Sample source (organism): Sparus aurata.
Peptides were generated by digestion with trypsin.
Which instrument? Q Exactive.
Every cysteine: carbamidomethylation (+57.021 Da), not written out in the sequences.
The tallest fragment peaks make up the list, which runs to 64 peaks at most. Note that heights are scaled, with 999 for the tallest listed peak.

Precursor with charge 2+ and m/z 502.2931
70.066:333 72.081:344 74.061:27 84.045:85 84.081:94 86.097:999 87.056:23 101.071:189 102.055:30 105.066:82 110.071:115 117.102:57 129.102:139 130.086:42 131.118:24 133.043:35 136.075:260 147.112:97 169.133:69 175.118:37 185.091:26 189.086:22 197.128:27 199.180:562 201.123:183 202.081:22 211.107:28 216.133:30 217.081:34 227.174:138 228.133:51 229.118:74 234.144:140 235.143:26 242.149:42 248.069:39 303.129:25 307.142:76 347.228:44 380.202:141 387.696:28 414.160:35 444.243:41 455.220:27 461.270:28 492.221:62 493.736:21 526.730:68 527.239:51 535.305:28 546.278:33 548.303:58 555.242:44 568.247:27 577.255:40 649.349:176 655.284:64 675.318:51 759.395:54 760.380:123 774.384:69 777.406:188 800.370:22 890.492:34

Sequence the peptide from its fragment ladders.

At charge 2+, a precursor m/z of 502.2931 gives a neutral mass of 1002.572 Da.

y fragments, read from the C-terminus, starting with one water and one proton (19.018):
y1 147.112: +128.094 = K
y2 234.144: +87.032 = S
y3 347.228: +113.084 = L/I
y4 461.270: +114.042 = N
y5 548.303: +87.033 = S
y6 649.349: +101.046 = T
y7 777.406: +128.057 = Q
y8 890.492: +113.086 = L/I
From the end of the y ladder to the whole peptide (MH+): 113.09 = L/I

We match the spectrum to LLQTSNISK, calculated mass 1002.571 Da. The masses do not tell L from I, so that choice is not read from the ladders.

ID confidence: firm
Ions assigned:
mz,ion
74.061,immonium T
84.045,immonium Q-NH3
84.081,immonium K-NH3
86.097,immonium L/I
87.056,immonium N
101.071,immonium Q
129.102,y1-H2O
130.086,y1-NH3
147.112,y1
189.086,int TS
199.180,a2
201.123,int IS
202.081,int SN
216.133,y2-H2O
227.174,b2
228.133,int NI
234.144,y2
242.149,int LQ
303.129,int TSN
347.228,y3
380.202,y7-H2O^2+
444.243,y4-NH3
461.270,y4
548.303,y5
649.349,y6
759.395,y7-H2O
760.380,y7-NH3
777.406,y7
890.492,y8